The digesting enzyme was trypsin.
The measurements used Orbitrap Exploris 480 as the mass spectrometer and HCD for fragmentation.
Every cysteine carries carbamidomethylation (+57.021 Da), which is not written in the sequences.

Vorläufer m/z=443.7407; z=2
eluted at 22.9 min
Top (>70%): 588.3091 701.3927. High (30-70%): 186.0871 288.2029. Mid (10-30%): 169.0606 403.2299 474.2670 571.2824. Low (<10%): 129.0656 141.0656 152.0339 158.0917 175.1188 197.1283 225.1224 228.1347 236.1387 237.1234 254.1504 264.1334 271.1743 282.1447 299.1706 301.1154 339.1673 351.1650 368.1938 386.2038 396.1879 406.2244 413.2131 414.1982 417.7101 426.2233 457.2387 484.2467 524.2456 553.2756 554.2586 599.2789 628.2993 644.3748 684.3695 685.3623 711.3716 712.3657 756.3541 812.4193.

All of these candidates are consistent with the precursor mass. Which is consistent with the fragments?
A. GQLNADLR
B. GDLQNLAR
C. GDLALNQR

Candidate A: GQLNADLR. Compare the matched b and y ions: 12 for A, 3 for B and 2 for C.

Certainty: 0.99
What each peak is: 158.0917 is a2, 169.0606 is b2-17, 175.1188 is y1, 186.0871 is b2, 228.1347 is internal-LN, 271.1743 is a3, 282.1447 is b3-17, 288.2029 is y2, 299.1706 is b3, 301.1154 is internal-NAD, 386.2038 is y3-17, 396.1879 is b4-17, 403.2299 is y3, 406.2244 is y7-18^2+, 413.2131 is b4, 414.1982 is internal-LNAD, 457.2387 is y4-17, 474.2670 is y4, 484.2467 is b5, 571.2824 is y5-17, 588.3091 is y5, 599.2789 is b6, 684.3695 is y6-17, 701.3927 is y6, 712.3657 is b7, 812.4193 is y7-17